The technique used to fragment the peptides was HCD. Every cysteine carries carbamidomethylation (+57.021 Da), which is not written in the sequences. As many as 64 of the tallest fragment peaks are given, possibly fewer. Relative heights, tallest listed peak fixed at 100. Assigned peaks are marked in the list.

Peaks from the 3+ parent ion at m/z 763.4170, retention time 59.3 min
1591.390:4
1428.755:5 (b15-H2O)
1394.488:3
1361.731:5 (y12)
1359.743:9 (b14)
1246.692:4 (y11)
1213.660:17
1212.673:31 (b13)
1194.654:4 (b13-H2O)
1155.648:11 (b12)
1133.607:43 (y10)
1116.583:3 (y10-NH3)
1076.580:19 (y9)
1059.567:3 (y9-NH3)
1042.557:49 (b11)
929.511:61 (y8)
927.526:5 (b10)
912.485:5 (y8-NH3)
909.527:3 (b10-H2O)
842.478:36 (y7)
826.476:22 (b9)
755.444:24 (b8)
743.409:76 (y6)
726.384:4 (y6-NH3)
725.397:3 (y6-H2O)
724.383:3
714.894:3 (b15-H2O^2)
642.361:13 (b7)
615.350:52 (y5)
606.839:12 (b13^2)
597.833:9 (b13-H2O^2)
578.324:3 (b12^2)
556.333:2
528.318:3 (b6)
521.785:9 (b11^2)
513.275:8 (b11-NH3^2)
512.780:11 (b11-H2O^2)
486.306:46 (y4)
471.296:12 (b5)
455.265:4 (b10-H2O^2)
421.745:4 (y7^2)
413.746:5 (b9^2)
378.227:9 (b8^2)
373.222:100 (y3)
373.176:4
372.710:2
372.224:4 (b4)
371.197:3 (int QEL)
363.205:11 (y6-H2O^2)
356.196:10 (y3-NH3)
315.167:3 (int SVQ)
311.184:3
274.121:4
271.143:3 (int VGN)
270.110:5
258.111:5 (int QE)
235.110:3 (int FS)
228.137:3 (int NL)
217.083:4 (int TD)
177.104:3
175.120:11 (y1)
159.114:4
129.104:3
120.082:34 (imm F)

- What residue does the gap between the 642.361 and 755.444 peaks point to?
  The peaks are 113.083 apart, matching leucine or isoleucine (L/I) with residue mass 113.084.

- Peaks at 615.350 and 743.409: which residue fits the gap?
  The spacing comes out at 128.059. That corresponds to glutamine (Q), residue mass 128.059.

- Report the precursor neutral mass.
  Neutral mass: 2287.229 Da; formula: (m/z − 1.00728) × 3.

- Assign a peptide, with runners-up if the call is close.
  KGSVVGNLATDLGFSVQELPTR
Estimated confidence: 99%

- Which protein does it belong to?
  Protocadherin gamma-B4 (PCDHGB4, Q9UN71), residues 43 to 64; it is shared, with other genes numbering 1.